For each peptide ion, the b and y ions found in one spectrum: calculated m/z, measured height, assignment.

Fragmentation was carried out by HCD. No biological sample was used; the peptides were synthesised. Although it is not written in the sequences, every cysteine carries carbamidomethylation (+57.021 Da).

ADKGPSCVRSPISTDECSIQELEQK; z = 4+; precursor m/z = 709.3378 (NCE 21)
147.113 15 y(1)
275.171 18 y(2)
315.166 2 b(3)
387.703 16 y(6)++
404.214 38 y(3)
444.245 13 y(7)++
486.240 3 b(9)++
486.245 3 b(14)+++
487.761 11 y(8)++
517.298 21 y(4)
524.588 7 b(15)+++
529.756 2 b(10)++
556.273 3 b(6)
567.602 25 b(16)+++
567.777 17 y(9)++
620.945 6 b(17)+++
634.824 27 b(12)++
646.341 44 y(5)
649.956 8 b(18)+++
678.340 29 b(13)++
687.651 6 b(19)+++
689.811 2 y(11)++
728.864 17 b(14)++
730.337 14 b(20)+++
773.351 34 b(21)+++
774.399 100 y(6)
786.378 42 b(15)++
811.046 11 b(22)+++
850.899 52 b(16)++
854.060 4 b(23)+++
887.483 21 y(7)
896.746 2 b(24)+++
930.914 27 b(17)++
971.473 2 b(9)
974.430 54 b(18)++
1030.972 21 b(19)++
1095.002 7 b(20)++
1134.546 9 y(9)
1159.523 13 b(21)++
1280.586 2 b(23)++

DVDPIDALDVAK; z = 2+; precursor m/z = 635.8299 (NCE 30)
147.113 5 y(1)
215.103 54 b(2)
218.150 7 y(2)
317.218 10 y(3)
330.130 22 b(3)
422.742 2 y(8)++
427.182 5 b(4)
432.245 11 y(4)
471.269 96 y(9)++
528.782 20 y(10)++
540.266 1 b(5)
545.329 10 y(5)
616.366 21 y(6)
726.330 1 b(7)
731.393 83 y(7)
839.415 6 b(8)
844.477 31 y(8)
941.530 100 y(9)
1056.557 56 y(10)

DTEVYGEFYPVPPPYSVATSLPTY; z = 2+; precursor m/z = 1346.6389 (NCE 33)
182.081 3 y(1)
217.082 2 b(2)
283.129 26 y(2)
346.124 15 b(3)
380.182 100 y(3)
445.193 18 b(4)
493.266 7 y(4)
608.256 7 b(5)
665.278 4 b(6)
752.383 1 y(7)
794.320 14 b(7)
941.389 14 b(8)
1104.452 8 b(9)
1198.599 1 y(11)
1201.505 1 b(10)
1295.652 2 y(12)
1300.573 2 b(11)
1392.705 17 y(13)

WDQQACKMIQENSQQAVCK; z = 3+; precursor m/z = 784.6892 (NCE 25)
147.113 43 y(1)
302.114 36 b(2)
307.143 100 y(2)
477.249 69 y(4)
605.308 58 y(5)
629.268 29 b(5)
782.385 28 y(13)++
820.398 56 y(7)
862.400 36 y(14)++
897.918 84 y(15)++
934.441 79 y(8)
961.948 59 y(16)++
1025.977 51 y(17)++
1063.484 86 y(9)
1083.490 62 y(18)++
1161.518 31 b(9)
1191.542 64 y(10)

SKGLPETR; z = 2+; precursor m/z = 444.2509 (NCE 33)
175.119 33 y(1)
216.134 21 b(2)
273.156 3 b(3)
276.167 19 y(2)
386.240 7 b(4)
400.735 9 y(7)++
405.209 3 y(3)
502.262 64 y(4)
612.335 3 b(6)
615.346 9 y(5)
672.367 100 y(6)

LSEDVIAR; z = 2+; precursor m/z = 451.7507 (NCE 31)
175.119 17 y(1)
201.123 30 b(2)
246.156 12 y(2)
359.240 21 y(3)
395.209 5 y(7)++
458.309 27 y(4)
573.336 40 y(5)
702.378 79 y(6)
789.410 100 y(7)